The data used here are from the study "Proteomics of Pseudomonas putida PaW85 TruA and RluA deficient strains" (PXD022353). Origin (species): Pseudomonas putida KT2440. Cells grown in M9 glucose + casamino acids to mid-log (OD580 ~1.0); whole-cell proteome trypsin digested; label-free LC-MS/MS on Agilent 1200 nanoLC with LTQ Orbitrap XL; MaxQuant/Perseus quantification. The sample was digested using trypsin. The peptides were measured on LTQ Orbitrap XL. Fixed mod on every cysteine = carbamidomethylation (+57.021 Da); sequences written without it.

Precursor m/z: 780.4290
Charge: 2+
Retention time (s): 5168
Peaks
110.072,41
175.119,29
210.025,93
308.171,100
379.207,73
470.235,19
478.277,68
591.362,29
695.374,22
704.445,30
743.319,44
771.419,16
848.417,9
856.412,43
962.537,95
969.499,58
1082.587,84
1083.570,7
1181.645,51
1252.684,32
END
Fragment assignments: 470.235 y4, 743.319 y7, 856.412 y8, 969.499 y9, 1082.587 y10, 1181.645 y11, 1252.684 y12, 695.374 y13^2, 308.171 b3, 379.207 b4, 478.277 b5, 591.362 b6, 704.445 b7, 771.419 prec-H2O^2, 110.072 Imm-H
Sequences that fit:
  LGHAVILLGSEHEGK [secure]
Mods: none
Chemical formula: C69H114N20O21
Calculated mass: 1558.8467 Da
Precursor error: -2.1 ppm
Explained intensity: 75%
Bonds covered: 8 of 14
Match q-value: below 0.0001
From protein: Alanine--tRNA ligase (alaS, Q88EI8)
Species: Pseudomonas putida